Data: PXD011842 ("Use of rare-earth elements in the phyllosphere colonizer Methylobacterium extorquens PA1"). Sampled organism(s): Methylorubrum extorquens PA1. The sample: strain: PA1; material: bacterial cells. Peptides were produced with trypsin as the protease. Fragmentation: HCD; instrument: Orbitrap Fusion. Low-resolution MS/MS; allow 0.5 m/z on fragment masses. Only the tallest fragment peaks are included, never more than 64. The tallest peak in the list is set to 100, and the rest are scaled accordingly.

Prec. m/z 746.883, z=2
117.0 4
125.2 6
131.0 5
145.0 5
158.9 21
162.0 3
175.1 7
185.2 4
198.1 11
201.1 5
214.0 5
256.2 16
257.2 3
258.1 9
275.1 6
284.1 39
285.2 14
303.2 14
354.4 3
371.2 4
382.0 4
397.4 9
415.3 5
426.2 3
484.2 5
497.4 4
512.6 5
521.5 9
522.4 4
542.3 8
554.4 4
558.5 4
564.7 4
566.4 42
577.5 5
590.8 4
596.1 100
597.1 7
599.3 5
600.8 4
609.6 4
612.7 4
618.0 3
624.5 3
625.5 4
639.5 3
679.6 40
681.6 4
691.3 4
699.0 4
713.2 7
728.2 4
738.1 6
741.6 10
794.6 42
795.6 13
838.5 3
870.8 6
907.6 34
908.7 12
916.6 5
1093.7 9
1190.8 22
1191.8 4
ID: ASGSPWLDLPFFR
Probability: 99%
Modifications: none; Calculated monoisotopic mass: 1491.7510 Da; Share of listed intensity explained: 54%; Bonds covered: 8 of 12; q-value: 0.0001; Species: Methylorubrum extorquens; Stretches of unproven order: A1-G3, P10-F12
Interpreted peaks: y1 = 175.1, b3-H2O = 198.1, b4 = 303.2, y4 = 566.4, y9^2+ = 596.1, y10^2+ = 639.5, y5 = 679.6, precursor-H2O^2+ = 738.1, y6 = 794.6, y6 M+1 = 795.6, y7 = 907.6, y7 M+1 = 908.7, y8 = 1093.7, y9 = 1190.8, y9 M+1 = 1191.8